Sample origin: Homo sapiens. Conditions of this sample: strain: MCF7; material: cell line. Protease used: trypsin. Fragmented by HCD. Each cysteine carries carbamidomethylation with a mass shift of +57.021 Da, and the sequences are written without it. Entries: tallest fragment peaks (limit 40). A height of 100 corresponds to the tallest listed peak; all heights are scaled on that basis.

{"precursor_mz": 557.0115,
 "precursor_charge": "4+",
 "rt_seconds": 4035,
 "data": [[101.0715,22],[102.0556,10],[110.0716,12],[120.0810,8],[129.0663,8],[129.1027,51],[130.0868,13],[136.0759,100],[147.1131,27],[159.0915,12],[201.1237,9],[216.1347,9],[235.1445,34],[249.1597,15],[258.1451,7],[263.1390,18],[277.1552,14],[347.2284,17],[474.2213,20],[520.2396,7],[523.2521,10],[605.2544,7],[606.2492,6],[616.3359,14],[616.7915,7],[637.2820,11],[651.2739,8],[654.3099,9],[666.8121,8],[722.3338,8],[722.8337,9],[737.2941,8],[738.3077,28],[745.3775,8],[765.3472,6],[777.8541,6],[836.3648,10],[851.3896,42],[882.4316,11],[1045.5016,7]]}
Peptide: SKEEYQQTWYHEGPN(+0.98)SLK
Probability correct: 99%
Modifications: deamidation on N15 | Theoretical neutral mass: 2224.0073 Da | Cleavages seen: 11 of 17 | Protein match: U4/U6 small nuclear ribonucleoprotein Prp4 (PRPF4, O43172) | Position in protein: 158-175 | Taxon: Homo sapiens | Observed mass: 2224.017 Da | Stretches of unproven order: S1-K2, T8-W9, G13-N15, S16-L17
Marked peaks: 136.0759 (Y immonium); 129.1027 (y1-H2O); 147.1131 (y1); 101.0715 (Q immonium); 474.2213 (b4); 347.2284 (y3); 616.3359 (y6); 130.0868 (y1-NH3); 159.0915 (W immonium); 110.0716 (H immonium); 637.2820 (b5); 882.4316 (y8); 102.0556 (E immonium); 523.2521 (y9++); 201.1237 (int(SL)); 216.1347 (b2); 722.8337 (y12-NH3++ M+1); 745.3775 (y7); 666.8121 (y11++); 722.3338 (y12-NH3++); 258.1451 (int(KE)); 1045.5016 (y9); 765.3472 (b6)